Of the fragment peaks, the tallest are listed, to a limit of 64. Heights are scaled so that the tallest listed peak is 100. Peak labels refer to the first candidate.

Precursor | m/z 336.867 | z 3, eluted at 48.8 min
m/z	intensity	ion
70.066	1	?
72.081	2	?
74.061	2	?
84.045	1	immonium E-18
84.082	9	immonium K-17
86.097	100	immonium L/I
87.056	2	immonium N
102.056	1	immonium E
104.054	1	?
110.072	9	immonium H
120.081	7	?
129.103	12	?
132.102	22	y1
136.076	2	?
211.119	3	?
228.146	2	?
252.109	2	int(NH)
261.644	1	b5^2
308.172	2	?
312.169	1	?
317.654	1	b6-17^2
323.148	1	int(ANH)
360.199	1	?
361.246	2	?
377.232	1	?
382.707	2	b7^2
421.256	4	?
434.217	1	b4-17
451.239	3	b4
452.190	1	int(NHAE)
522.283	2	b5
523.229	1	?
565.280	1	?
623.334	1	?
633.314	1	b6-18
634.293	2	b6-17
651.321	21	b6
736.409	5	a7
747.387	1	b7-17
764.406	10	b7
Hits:
* KANHAELIL | 0.99
Modified residues: none | Monoisotopic mass: 1007.5764 Da | Cleavages seen: 5 of 8 | Taxon: Homo sapiens | Observed mass: 1007.579 Da

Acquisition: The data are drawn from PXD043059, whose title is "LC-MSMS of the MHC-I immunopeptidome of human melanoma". Origin (species): Homo sapiens. Experimental condition: extract: MHC class I immunoprecipitated peptides. These peptides were analyzed without prior protease digestion. Acquisition instrument: orbitrap.